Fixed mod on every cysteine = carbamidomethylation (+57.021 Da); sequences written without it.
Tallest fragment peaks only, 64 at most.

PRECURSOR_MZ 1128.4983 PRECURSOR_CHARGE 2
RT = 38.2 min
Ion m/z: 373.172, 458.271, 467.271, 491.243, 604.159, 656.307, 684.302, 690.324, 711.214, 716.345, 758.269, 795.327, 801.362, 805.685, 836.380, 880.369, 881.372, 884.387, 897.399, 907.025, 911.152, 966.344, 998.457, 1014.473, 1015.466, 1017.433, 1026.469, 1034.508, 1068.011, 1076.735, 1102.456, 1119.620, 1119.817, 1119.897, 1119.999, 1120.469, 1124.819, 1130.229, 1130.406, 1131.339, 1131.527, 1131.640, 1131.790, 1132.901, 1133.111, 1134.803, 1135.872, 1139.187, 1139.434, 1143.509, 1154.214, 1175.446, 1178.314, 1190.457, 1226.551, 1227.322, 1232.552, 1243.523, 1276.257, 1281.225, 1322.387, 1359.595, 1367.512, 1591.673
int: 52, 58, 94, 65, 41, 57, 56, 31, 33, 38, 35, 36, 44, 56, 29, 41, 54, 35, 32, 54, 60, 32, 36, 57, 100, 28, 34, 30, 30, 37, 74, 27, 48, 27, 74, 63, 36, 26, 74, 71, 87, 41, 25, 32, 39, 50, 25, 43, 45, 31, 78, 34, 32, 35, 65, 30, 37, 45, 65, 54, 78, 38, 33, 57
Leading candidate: PECSPLNVESEPNSPQTQDK, 0.85
Modifications: only the fixed ones
Formula: C92H146N26O38S
Cleavages seen: 8 of 19
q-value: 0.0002
Ion assignments: 373.172 (y3-NH3) | 491.243 (y4) | 656.307 (a6) | 684.302 (b6) | 716.345 (y6) | 880.369 (b8-NH3) | 897.399 (b8) | 998.457 (a9) | 1014.473 (y9) | 1015.466 (y18(2+)) | 1026.469 (b9) | 1119.999 (prec-NH3(2+)) | 1143.509 (y10) | 1359.595 (y12)

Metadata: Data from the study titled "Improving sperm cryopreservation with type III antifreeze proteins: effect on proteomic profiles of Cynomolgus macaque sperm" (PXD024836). Sample details: organism: Macaca fascicularis; material: sperm. The enzyme used for digestion was trypsin. Measured on timsTOF Pro.